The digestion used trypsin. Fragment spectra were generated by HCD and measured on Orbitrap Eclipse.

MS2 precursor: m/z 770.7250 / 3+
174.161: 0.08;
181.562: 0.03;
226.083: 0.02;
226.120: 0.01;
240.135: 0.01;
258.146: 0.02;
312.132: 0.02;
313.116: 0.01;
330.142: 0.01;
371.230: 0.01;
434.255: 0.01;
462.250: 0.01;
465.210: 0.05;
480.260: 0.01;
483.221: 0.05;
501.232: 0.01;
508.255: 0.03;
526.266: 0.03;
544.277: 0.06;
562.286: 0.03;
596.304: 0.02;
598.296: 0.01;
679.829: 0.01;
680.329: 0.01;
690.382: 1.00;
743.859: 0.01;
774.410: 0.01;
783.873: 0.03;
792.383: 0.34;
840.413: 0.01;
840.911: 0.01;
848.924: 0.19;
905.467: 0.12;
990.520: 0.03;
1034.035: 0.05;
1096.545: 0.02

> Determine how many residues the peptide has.
The peptide is 19 residues long.

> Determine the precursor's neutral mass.
Evaluating 3 × (m/z − 1.00728) gives 2309.153 Da.

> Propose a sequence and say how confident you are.
ENSK[+42.0106]ILPQYSSNYTSQRPR
Confidence in the match: 99%

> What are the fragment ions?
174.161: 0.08 ?;
181.562: 0.03 ?;
226.083: 0.02 b2-H2O;
226.120: 0.01 ?;
240.135: 0.01 ?;
258.146: 0.02 ?;
312.132: 0.02 ?;
313.116: 0.01 b3-H2O;
330.142: 0.01 ?;
371.230: 0.01 int SK[+42.0106]I;
434.255: 0.01 ?;
462.250: 0.01 ?;
465.210: 0.05 ?;
480.260: 0.01 ?;
483.221: 0.05 b4-H2O;
501.232: 0.01 b4;
508.255: 0.03 ?;
526.266: 0.03 ?;
544.277: 0.06 ?;
562.286: 0.03 ?;
596.304: 0.02 b5-H2O;
598.296: 0.01 y10²⁺;
679.829: 0.01 y11²⁺;
680.329: 0.01 y11²⁺ isotope;
690.382: 1.00 ?;
743.859: 0.01 y12²⁺;
774.410: 0.01 ?;
783.873: 0.03 b13²⁺;
792.383: 0.34 y13²⁺;
840.413: 0.01 y14-NH3²⁺;
840.911: 0.01 y14-NH3²⁺ isotope;
848.924: 0.19 y14²⁺;
905.467: 0.12 y15²⁺;
990.520: 0.03 y16²⁺;
1034.035: 0.05 y17²⁺;
1096.545: 0.02 ?

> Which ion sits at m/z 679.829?
m/z: 679.829 | Ion: y11²⁺ | Description: the last 11 residues (YSSNYTSQRPR), charge 2+

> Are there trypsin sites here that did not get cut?
Zero missed sites.

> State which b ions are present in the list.
b4 and b13.